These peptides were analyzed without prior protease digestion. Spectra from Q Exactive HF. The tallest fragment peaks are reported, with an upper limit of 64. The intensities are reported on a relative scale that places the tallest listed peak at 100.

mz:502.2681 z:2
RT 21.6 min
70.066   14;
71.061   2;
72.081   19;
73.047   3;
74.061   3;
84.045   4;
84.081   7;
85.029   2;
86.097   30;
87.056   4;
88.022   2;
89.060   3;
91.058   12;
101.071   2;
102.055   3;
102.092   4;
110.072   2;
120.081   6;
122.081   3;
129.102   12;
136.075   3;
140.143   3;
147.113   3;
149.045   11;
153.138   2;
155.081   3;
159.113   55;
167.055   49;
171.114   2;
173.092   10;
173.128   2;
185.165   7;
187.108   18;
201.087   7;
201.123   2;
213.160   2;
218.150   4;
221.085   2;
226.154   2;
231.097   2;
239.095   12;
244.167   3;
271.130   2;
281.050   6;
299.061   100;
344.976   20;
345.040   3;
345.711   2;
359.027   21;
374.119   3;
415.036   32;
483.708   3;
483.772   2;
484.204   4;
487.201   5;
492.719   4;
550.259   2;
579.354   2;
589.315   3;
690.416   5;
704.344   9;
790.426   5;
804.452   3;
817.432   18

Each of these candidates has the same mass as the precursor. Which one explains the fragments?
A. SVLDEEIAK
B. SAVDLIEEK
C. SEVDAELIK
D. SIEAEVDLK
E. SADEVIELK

A
Tally of matched b and y ions: 6 for A, 1 for B, 1 for C, 2 for D and 1 for E.

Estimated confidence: very strong, 98%
Ions assigned: {"y1": 147.113, "y2": 218.150, "y5": 589.315, "y6": 704.344, "y7": 817.432, "b2": 187.108, "y1-H2O": 129.102, "y2-NH3": 201.123, "a2": 159.113, "internal DEE": 374.119, "internal LDEE": 487.201, "imm V": 72.081, "imm E-H2O": 84.045, "imm K-NH3": 84.081, "imm L/I": 86.097, "imm E": 102.055}